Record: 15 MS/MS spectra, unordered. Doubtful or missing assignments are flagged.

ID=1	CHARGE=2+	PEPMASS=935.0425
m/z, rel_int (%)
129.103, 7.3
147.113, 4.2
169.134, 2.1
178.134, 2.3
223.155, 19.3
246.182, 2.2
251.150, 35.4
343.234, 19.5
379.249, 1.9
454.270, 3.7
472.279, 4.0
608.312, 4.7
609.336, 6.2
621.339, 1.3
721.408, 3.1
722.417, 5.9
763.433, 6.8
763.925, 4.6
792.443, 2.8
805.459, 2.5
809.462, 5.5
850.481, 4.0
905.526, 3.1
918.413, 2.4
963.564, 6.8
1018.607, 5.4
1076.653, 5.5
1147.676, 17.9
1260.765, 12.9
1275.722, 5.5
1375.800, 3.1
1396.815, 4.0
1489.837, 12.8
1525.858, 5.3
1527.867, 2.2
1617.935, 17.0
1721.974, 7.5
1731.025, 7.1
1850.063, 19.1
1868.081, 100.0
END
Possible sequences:
1. HLKNDIALLQLHEPVK via the M+1 peak: secure
Theoretical neutral mass: 1867.0680 Da; Share of listed intensity explained: 89%; Species: Nematostella vectensis
Peak assignments: 129.103 y1-H2O, 147.113 y1, 223.155 a2, 246.182 y2, 251.150 b2, 343.234 y3, 379.249 b3, 454.270 y4-H2O, 472.279 y4, 608.312 b5, 609.336 y5, 721.408 b6, 722.417 y6, 763.433 b13++, 792.443 b7, 809.462 y14++, 850.481 y7, 905.526 b8, 963.564 y8, 1018.607 b9, 1076.653 y9, 1147.676 y10, 1260.765 y11, 1375.800 y12, 1396.815 b12, 1489.837 y13, 1525.858 b13, 1617.935 y14, 1721.974 b15, 1731.025 y15, 1868.081 p

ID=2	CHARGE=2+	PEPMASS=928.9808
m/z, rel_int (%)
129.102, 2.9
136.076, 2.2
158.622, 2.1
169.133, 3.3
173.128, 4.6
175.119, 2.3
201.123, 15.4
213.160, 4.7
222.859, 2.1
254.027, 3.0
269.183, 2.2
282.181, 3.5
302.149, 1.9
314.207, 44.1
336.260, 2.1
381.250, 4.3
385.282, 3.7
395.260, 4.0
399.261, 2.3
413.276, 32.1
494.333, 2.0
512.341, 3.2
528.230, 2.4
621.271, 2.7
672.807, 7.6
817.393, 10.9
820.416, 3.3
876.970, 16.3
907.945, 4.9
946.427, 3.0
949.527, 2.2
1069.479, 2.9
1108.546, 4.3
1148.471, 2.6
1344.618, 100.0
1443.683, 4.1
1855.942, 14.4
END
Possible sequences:
1. SLIVVPVSDEPVSEEEK via the M+1 peak: probable
Theoretical neutral mass: 1854.9462 Da; Share of listed intensity explained: 79%; Species: Nematostella vectensis
Peak assignments: 129.102 y1-H2O, 173.128 a2, 201.123 b2, 213.160 int IV, 314.207 b3, 385.282 a4, 395.260 b4-H2O, 413.276 b4, 494.333 b5-H2O, 512.341 b5, 528.230 int PVSDE, 621.271 y5, 672.807 y12++, 817.393 y7, 946.427 y8, 1344.618 y12, 1443.683 y13, 1855.942 p

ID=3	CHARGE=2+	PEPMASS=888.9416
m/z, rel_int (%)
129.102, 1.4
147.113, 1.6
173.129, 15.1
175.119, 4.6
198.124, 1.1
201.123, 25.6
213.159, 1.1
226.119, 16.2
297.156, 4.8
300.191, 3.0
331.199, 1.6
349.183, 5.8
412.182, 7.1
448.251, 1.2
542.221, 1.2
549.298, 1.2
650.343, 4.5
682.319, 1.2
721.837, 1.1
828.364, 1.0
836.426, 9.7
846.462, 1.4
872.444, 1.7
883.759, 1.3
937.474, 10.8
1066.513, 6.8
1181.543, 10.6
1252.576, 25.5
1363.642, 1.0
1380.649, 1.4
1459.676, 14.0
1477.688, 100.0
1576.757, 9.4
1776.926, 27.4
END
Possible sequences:
1. TVVPQADETWTTVSSR: secure
Theoretical neutral mass: 1775.8690 Da; Error: -0.2 ppm; Share of listed intensity explained: 87%; Species: Nematostella vectensis
Peak assignments: 173.129 a2, 175.119 y1, 198.124 int PQ-CO, 201.123 b2, 226.119 int PQ, 297.156 int PQA, 300.191 b3, 349.183 y3, 412.182 int PQAD, 448.251 y4, 549.298 y5, 650.343 y6, 836.426 y7, 937.474 y8, 1066.513 y9, 1181.543 y10, 1252.576 y11, 1380.649 y12, 1459.676 y13-H2O, 1477.688 y13, 1576.757 y14

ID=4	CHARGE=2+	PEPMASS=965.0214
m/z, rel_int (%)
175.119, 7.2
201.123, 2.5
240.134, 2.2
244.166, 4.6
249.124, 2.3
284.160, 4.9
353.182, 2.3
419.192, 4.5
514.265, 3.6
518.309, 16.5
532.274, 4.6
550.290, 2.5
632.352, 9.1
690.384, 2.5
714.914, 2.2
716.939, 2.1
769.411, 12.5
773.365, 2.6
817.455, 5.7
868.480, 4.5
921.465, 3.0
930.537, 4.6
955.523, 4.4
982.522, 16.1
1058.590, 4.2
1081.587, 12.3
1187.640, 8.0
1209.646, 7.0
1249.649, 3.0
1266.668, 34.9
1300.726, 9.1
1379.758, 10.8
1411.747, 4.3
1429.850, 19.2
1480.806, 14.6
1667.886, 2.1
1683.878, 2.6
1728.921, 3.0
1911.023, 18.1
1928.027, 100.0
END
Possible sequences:
1. ISTFTLGQVNVHNPFVR: secure
Theoretical neutral mass: 1928.0268 Da; Error: +0.7 ppm; Share of listed intensity explained: 46%; Species: Nematostella vectensis
Peak assignments: 175.119 y1, 201.123 b2, 249.124 int TF, 284.160 b3-H2O, 518.309 y4, 532.274 b5-H2O, 550.290 b5, 632.352 y5, 690.384 y12++, 769.411 y6, 868.480 y7, 982.522 y8, 1081.587 y9, 1209.646 y10, 1249.649 y11-NH3, 1266.668 y11, 1379.758 y12, 1411.747 b13, 1480.806 y13, 1728.921 y15

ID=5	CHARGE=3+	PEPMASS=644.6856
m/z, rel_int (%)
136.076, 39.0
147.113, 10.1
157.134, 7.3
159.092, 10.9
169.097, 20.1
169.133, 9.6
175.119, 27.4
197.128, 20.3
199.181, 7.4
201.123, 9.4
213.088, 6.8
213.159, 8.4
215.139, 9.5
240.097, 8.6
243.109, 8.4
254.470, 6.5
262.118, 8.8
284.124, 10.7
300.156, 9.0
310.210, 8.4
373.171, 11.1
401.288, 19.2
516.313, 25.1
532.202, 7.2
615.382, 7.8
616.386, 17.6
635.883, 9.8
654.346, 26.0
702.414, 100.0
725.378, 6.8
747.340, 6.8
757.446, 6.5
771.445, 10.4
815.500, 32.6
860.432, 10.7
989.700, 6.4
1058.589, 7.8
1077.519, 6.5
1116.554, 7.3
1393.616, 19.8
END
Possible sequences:
1. SGIDPAIAFNELSVDLIR via the M+2 peak: secure
Theoretical neutral mass: 1929.0207 Da; Share of listed intensity explained: 57%; Species: Nematostella vectensis
Peak assignments: 169.097 int PA, 175.119 y1, 201.123 int LS, 213.088 int DP, 262.118 int FN, 284.124 int DPA, 373.171 b4, 401.288 y3, 516.313 y4, 615.382 y5, 616.386 y5 iso1, 654.346 b7, 702.414 y6, 725.378 b8, 815.500 y7, 1058.589 y9

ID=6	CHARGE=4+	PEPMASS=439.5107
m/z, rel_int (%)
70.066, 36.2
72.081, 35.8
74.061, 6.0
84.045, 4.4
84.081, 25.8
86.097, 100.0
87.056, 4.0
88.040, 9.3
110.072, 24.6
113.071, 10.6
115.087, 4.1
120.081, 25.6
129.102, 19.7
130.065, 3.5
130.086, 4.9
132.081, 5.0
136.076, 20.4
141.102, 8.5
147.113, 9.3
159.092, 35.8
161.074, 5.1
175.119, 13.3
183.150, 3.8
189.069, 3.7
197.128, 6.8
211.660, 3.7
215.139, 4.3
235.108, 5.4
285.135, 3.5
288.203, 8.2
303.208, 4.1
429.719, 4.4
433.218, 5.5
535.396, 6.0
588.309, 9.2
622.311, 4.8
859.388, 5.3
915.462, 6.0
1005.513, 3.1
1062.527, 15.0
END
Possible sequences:
1. KKLPLIFH(+57.02)VNWFR: favoured
Peak assignments: 70.066 imm P, 72.081 imm V, 84.081 imm K-NH3, 86.097 imm L/I, 87.056 imm N, 110.072 imm H, 120.081 imm F, 129.102 b2++, 159.092 imm W, 175.119 y1, 588.309 y8++, 622.311 y4, 915.462 y6, 1062.527 y7

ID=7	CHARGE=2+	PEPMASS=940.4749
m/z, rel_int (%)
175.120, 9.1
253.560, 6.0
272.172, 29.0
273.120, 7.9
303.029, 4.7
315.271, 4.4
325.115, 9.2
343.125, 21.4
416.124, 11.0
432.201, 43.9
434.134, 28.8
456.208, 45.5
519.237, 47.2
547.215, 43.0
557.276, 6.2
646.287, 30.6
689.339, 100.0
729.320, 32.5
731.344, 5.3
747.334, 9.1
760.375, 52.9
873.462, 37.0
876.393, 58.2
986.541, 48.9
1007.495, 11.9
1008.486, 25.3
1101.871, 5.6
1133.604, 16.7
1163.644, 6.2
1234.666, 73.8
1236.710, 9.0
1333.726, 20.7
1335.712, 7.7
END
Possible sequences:
1. (+43.01)-ETC(+57.02)LVTFLLAGISC(+57.02)PR: probable
Theoretical neutral mass: 1878.9332 Da; Error: +1.1 ppm; Share of listed intensity explained: 81%; Species: Nematostella vectensis
Peak assignments: 175.120 y1, 272.172 y2, 416.124 b3-H2O, 432.201 y3, 434.134 b3, 519.237 y4, 547.215 b4, 646.287 b5, 689.339 y6, 729.320 b6-H2O, 747.334 b6, 760.375 y7, 873.462 y8, 876.393 b7-H2O, 986.541 y9, 1007.495 b8, 1133.604 y10, 1234.666 y11, 1333.726 y12

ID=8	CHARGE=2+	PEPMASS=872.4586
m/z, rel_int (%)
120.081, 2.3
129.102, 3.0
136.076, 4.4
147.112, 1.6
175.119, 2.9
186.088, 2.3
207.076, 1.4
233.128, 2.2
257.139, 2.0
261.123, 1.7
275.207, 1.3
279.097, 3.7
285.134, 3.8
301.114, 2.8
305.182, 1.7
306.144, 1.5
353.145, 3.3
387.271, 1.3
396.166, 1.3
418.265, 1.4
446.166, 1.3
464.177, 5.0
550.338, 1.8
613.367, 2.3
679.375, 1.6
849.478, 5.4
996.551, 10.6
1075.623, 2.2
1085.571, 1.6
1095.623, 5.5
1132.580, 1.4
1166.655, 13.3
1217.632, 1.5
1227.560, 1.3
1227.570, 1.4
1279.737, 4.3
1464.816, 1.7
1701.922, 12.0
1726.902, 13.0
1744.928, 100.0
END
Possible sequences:
1. YDGQIAVFGIEFQKK via the M+1 peak: secure
Theoretical neutral mass: 1741.9039 Da; Share of listed intensity explained: 30%; Species: Nematostella vectensis
Peak assignments: 120.081 imm F, 129.102 y1-H2O, 136.076 imm Y, 147.112 y1, 275.207 y2, 279.097 b2, 301.114 int DGQ, 446.166 b4-H2O, 464.177 b4, 550.338 y4, 679.375 y5, 849.478 y7, 996.551 y8, 1095.623 y9, 1166.655 y10, 1279.737 y11, 1464.816 y13

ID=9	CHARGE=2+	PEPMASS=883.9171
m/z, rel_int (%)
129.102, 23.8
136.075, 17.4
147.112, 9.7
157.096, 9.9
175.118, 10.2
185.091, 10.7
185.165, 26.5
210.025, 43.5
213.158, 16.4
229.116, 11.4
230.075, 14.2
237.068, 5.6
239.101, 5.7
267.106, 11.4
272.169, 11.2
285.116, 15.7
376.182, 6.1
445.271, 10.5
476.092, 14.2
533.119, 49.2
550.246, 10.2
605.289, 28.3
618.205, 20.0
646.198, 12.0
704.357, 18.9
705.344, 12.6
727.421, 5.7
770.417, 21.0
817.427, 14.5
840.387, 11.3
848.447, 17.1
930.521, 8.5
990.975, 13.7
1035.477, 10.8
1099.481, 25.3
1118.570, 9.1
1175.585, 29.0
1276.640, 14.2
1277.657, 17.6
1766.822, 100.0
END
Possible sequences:
1. GDGMQTGGMLIVTQGGDK via the M+2 peak: secure
Theoretical neutral mass: 1763.8182 Da; Share of listed intensity explained: 24%; Species: Nematostella vectensis
Peak assignments: 129.102 y1-H2O, 147.112 y1, 230.075 b3, 376.182 y4, 605.289 y6, 704.357 y7, 817.427 y8, 930.521 y9, 1118.570 y11, 1175.585 y12, 1276.640 y13

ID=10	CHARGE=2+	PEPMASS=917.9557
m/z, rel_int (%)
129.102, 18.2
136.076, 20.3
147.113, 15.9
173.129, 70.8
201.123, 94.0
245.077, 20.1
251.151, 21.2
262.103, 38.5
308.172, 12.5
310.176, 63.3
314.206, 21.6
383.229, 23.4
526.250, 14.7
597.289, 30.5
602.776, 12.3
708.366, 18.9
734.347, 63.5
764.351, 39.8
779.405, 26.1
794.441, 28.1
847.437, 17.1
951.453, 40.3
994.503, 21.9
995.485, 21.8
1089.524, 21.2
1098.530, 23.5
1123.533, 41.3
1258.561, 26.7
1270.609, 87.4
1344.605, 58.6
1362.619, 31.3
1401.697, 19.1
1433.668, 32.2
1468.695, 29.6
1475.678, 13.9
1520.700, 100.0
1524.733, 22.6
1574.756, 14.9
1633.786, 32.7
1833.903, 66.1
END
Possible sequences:
1. SLISYFEFLHATDYK via the M+1 peak: secure
Theoretical neutral mass: 1832.8985 Da; Share of listed intensity explained: 64%; Species: Nematostella vectensis
Peak assignments: 129.102 y1-H2O, 136.076 imm Y, 147.113 y1, 173.129 a2, 201.123 b2, 251.151 int LH, 310.176 y2, 314.206 b3, 383.229 b4-H2O, 526.250 y4, 597.289 y5, 734.347 y6, 847.437 y7, 994.503 y8, 1123.533 y9, 1270.609 y10, 1433.668 y11, 1520.700 y12, 1524.733 b13, 1633.786 y13, 1833.903 p

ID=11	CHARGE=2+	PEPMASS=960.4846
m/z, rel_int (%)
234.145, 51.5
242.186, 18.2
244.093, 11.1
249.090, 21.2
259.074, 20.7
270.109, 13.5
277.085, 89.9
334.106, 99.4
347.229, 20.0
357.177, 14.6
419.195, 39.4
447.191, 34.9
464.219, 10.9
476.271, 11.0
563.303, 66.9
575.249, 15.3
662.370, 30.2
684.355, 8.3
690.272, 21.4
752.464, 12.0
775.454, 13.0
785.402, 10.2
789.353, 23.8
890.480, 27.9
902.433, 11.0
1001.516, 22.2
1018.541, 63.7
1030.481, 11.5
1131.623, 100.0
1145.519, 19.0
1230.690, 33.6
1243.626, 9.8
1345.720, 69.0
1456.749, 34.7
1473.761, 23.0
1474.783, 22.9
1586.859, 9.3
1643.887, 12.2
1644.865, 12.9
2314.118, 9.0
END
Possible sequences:
1. M(+15.99)EGLQDVIQDIVSEIKS: secure
Theoretical neutral mass: 1918.9558 Da; Error: -0.6 ppm; Share of listed intensity explained: 88%; Species: Nematostella vectensis
Peak assignments: 234.145 y2, 242.186 int IK, 244.093 int QD, 249.090 a2, 259.074 b2-H2O, 270.109 b3-CH4SO, 277.085 b2, 334.106 b3, 347.229 y3, 357.177 int LQD, 419.195 a4, 447.191 b4, 476.271 y4, 563.303 y5, 575.249 b5, 662.370 y6, 690.272 b6, 775.454 y7, 890.480 y8, 902.433 b8, 1001.516 y9-NH3, 1018.541 y9, 1030.481 b9, 1131.623 y10, 1145.519 b10, 1230.690 y11, 1345.720 y12, 1456.749 y13-NH3, 1586.859 y14, 1643.887 y15

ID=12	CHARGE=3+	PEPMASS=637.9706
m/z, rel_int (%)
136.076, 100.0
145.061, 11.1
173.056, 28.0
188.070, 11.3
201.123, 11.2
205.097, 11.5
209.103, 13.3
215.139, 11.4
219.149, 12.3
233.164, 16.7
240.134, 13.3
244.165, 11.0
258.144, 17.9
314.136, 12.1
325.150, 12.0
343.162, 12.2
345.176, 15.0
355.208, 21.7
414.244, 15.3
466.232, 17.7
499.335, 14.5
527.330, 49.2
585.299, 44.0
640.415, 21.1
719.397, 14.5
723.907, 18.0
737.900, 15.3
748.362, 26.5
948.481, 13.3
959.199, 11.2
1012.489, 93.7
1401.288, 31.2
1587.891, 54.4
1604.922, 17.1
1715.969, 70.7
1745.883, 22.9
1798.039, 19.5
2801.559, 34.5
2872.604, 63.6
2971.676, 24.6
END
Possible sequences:
1. (+43.01)-EIGPDTMIPC(+57.02)FSFNLK: uncertain
Peak assignments: 145.061 a1, 173.056 b1, 258.144 a2, 325.150 b3-H2O, 343.162 b3, 1012.489 y8

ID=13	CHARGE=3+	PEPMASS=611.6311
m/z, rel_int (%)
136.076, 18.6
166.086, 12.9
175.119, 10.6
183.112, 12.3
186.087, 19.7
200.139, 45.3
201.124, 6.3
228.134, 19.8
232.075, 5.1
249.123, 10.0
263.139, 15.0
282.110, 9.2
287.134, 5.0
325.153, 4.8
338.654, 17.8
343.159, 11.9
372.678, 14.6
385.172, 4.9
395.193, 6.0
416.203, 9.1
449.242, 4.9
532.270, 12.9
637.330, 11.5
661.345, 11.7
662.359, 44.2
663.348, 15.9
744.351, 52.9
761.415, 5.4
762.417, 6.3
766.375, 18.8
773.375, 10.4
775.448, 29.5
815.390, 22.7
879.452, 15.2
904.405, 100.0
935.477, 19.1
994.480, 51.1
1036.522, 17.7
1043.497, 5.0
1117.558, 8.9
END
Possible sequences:
1. HQHC(+57.02)LLDIAPDEVER via the M+1 peak: secure
Theoretical neutral mass: 1830.8683 Da; Share of listed intensity explained: 36%; Species: Nematostella vectensis
Peak assignments: 175.119 y1, 282.110 b4++, 287.134 y2-NH3, 338.654 b5++, 372.678 y6++, 385.172 b3-H2O, 395.193 b6++, 532.270 y4, 744.351 y6, 815.390 y7, 904.405 b7, 1043.497 y9

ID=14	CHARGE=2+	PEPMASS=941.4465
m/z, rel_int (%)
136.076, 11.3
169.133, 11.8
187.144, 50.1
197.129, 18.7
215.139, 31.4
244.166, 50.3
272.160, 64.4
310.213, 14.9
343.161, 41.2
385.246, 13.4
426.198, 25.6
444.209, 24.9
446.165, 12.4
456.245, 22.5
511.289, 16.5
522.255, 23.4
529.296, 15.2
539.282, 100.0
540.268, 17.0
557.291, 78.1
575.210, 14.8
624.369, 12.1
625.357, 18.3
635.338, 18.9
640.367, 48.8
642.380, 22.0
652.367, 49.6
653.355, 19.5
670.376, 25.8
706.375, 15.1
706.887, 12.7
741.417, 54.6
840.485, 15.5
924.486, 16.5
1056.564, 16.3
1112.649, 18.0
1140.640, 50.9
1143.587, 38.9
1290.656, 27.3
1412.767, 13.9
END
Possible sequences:
1. SGFGNEFSSESLPDALPK: probable
Theoretical neutral mass: 1880.8792 Da; Error: -0.4 ppm; Share of listed intensity explained: 19%; Species: Nematostella vectensis
Peak assignments: 244.166 y2, 446.165 b5-NH3, 575.210 b6-NH3, 640.367 y6, 840.485 y8, 1056.564 y10, 1143.587 y11, 1290.656 y12

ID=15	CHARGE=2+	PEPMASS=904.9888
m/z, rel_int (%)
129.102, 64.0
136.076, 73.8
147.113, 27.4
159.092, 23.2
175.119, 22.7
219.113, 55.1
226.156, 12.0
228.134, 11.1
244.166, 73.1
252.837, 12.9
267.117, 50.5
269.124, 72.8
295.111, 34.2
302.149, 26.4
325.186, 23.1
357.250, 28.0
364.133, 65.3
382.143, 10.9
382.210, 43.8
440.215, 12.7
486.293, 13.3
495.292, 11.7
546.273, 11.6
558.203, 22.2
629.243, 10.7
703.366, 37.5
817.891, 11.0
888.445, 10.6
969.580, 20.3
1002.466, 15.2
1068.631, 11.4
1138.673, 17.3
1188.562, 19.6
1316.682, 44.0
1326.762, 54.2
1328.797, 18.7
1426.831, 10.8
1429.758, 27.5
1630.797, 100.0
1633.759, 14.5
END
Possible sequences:
1. YMSVSTAVQQLLEIPK via the M+2 peak: secure
Theoretical neutral mass: 1805.9597 Da; Share of listed intensity explained: 43%; Species: Nematostella vectensis
Peak assignments: 129.102 y1-H2O, 136.076 imm Y, 147.113 y1, 226.156 y2-H2O, 244.166 y2, 267.117 a2, 295.111 b2, 357.250 y3, 364.133 b3-H2O, 382.143 b3, 486.293 y4, 1138.673 y10, 1326.762 y12

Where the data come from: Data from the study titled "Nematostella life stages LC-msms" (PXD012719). Species: Nematostella vectensis. The proteins were cleaved with trypsin. Note that the instrument was Q Exactive. These are deconvoluted peaks, so an ion of higher charge, the precursor included, can appear at its 1+ m/z.